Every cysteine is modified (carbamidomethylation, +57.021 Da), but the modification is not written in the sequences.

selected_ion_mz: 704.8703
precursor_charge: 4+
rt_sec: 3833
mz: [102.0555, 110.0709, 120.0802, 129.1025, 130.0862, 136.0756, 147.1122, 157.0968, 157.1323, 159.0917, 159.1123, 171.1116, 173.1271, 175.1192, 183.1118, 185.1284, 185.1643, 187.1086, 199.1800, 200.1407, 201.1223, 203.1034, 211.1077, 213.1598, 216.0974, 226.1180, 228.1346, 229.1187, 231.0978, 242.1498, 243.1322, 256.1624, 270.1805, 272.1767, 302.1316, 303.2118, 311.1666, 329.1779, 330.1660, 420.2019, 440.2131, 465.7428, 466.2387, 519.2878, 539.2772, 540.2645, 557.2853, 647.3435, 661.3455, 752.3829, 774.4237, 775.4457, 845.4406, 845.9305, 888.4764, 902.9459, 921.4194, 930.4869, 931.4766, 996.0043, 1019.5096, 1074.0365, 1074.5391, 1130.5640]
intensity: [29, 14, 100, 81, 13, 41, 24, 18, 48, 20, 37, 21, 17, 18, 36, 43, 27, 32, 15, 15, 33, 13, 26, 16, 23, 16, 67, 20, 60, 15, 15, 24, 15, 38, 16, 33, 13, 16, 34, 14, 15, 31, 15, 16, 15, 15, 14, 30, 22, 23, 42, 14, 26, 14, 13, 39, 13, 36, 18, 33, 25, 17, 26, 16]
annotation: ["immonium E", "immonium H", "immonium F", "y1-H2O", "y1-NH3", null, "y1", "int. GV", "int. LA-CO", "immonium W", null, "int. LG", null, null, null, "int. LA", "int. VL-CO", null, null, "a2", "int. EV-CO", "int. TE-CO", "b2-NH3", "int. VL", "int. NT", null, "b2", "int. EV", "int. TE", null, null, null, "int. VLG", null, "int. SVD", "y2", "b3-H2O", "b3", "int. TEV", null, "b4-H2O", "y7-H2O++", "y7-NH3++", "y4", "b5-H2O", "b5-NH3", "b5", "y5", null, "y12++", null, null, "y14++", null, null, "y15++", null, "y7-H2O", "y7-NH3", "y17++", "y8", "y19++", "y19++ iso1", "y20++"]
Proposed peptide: LNTEVLGVSVDSVFSHLAW[Oxidation]VQTDRK
Confidence in the match: moderate, 70%
Also possible: none
Precursor neutral mass: 2815.452 Da

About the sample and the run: Source organism: Arabidopsis thaliana. Sample details: strain: Col-0; material: seedling nuclei; time: 15-day-old seedlings; medium: MS medium with 1% sucrose; extract: nuclear protein extract. Proteins were subjected to digestion with trypsin. Measurements were performed with Q Exactive Plus as the instrument.